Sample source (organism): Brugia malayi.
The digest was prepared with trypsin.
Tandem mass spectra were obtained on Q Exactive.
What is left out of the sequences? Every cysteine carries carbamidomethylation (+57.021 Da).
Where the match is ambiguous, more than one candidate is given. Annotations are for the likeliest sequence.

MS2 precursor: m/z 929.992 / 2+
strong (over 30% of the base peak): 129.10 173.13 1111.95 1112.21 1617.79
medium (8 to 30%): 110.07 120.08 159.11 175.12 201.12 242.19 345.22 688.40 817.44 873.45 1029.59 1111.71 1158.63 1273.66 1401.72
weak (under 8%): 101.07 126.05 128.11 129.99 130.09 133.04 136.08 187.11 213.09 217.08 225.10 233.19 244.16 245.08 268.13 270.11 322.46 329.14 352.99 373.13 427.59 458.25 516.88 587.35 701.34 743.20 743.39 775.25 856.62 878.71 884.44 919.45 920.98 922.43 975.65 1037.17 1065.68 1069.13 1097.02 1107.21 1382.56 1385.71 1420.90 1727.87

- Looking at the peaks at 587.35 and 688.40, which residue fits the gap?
  Delta = 101.05; match: threonine (T) (residue mass 101.05).

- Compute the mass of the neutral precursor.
  It is 1857.969 Da, since (m/z − 1.00728) × 2 gives that value.

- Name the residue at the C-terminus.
  R (arginine).

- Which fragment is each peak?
  y1 +R 175.12 | y3 +GL 345.22 | y5 +IE 587.35 | y6 +T 688.40 | y7 +E 817.44 | y9 +VL 1029.59 | y10 +E 1158.63 | y11 +D 1273.66 | y12 +Q 1401.72 | y14 +SE 1617.79 | y15 2+ +K 873.45 | b2 +LK 242.19 | b4 +SE 458.25 | b6 +QD 701.34 | b12 1385.71 | y15-H2O 1727.87 | precursor-H2O 2+ 920.98 | internal EQD 373.13 | imm Q 101.07

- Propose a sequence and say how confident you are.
  #1 LKSEQDEVLETIEGLR (0.99)

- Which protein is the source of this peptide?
  Myosin heavy chain (Q04009), residues 1491 to 1506; the same sequence is also encoded elsewhere (other genes: 3).

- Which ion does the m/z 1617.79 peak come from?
  Ion y14 is the peak at m/z 1617.79: the last 14 residues (SEQDEVLETIEGLR), charge 1+.

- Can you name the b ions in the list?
  b2, b4, b6 and b12.

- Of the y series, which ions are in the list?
  y1, y3, y5, y6, y7, y9, y10, y11, y12, y14 and y15.